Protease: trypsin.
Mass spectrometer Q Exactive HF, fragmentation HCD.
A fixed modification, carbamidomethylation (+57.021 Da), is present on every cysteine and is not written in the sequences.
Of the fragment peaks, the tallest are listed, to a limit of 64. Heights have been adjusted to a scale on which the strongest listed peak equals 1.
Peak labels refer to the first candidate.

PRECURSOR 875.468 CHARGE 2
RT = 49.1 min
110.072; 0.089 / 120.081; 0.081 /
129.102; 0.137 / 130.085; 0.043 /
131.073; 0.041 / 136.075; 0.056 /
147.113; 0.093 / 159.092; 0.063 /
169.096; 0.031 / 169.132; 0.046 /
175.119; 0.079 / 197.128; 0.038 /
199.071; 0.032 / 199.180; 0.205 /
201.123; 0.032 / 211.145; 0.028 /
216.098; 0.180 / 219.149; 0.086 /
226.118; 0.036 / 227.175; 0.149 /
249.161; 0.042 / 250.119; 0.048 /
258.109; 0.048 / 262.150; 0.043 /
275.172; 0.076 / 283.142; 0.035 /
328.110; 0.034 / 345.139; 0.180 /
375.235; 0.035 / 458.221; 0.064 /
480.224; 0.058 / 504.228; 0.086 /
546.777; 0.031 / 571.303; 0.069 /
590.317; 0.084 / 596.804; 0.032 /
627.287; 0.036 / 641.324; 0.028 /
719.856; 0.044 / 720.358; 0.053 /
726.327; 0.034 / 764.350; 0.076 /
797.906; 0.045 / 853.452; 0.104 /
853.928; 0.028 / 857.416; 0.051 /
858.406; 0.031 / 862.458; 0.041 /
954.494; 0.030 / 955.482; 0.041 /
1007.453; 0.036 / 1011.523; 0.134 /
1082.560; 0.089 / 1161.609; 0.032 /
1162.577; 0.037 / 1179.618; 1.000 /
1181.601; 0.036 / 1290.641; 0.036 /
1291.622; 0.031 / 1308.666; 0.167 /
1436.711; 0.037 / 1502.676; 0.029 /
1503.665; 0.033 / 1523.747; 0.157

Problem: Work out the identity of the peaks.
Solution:
y1	175.119
y2	262.150
y3	375.235
y7	853.452
y8	954.494
y9	1011.523
y10	1082.560
y11	1179.618
y11(2+)	590.317
y12	1308.666
y13	1436.711
y14	1523.747
b2	227.175
b5	571.303
y11-18	1161.609
y11-17	1162.577
y12-18	1290.641
y12-17	1291.622
a2	199.180
PA internal	169.096
IS internal	201.123
SQ internal	216.098
PAG internal	226.118
QE internal	258.109
SQE internal	345.139
ISQE internal	458.221
immonium F	120.081

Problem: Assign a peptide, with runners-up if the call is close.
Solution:
* IISQEPAGTSMFLLSR [0.99]

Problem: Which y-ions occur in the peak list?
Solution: y1, y2, y3, y7, y8, y9, y10, y11, y12, y13 and y14.

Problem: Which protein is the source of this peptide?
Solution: Desmoglein 3 (DSG3, E1BM91), residues 197 to 212.